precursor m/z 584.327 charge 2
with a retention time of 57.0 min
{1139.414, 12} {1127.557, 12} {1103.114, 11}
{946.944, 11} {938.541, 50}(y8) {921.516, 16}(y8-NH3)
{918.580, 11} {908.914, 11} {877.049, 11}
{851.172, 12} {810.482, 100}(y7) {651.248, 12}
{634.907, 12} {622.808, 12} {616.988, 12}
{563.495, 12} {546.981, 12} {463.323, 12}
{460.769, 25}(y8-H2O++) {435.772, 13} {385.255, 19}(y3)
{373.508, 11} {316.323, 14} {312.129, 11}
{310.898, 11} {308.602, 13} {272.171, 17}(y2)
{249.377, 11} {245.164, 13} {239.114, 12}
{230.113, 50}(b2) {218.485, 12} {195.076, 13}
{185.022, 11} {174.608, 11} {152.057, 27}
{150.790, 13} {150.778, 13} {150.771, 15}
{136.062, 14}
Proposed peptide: TQQPSQLLPR (fairly confident, 90%)
Share of listed intensity explained: 40%
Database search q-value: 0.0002
Order not shown by the fragments: T1-Q2, P4-L7, P9-R10

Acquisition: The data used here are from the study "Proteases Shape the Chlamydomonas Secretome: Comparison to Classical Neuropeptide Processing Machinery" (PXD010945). The sample was prepared from Chlamydomonas reinhardtii. Recorded for this sample: material: soluble secretome of mating gametes; extract: SDS-PAGE gel slice, tryptic digest. Protease used: trypsin. Instrument used: Orbitrap Fusion.